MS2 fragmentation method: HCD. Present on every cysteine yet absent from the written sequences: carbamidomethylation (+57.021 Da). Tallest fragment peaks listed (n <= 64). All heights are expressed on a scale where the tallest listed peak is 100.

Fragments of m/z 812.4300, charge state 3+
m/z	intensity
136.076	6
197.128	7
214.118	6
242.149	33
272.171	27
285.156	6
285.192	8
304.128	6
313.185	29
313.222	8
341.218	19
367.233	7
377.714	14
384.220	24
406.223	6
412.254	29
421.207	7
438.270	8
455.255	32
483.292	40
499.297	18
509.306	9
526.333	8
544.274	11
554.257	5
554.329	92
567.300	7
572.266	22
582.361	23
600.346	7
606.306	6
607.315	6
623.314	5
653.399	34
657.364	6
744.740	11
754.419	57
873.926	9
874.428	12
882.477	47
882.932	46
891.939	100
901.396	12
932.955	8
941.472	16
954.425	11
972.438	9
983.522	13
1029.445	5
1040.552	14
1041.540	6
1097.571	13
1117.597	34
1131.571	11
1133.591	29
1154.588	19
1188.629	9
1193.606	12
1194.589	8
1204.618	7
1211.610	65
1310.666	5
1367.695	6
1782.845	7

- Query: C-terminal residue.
  The residue is arginine (R).

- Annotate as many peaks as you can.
  197.128,int(VP)
214.118,int(AAA)
242.149,b3
272.171,y2
313.185,int(VAAA)
313.222,a4
341.218,b4
377.714,y8^2
406.223,y9^2
412.254,b5
483.292,b6
499.297,y5
526.333,a7
554.329,b7
600.346,y6
606.306,y15^2
653.399,b8
657.364,y7
754.419,y8
882.477,y10
882.932,y22-H2O^2
891.939,y22^2
932.955,y23-NH3^2
941.472,y23^2
983.522,y11
1040.552,y12
1097.571,y13
1154.588,y14
1193.606,y15-H2O
1194.589,y15-NH3
1211.610,y15
1367.695,y17

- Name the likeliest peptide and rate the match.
  AAVVAAAVPSSGSGVGGGGTAGPGTGGLPR - 99%

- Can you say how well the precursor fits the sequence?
  Calculated m/z 812.4261 implies an error of +4.8 ppm.

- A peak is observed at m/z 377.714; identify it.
  Peak at m/z 377.714, assigned y8^2: the last 8 residues (PGTGGLPR), charge 2+.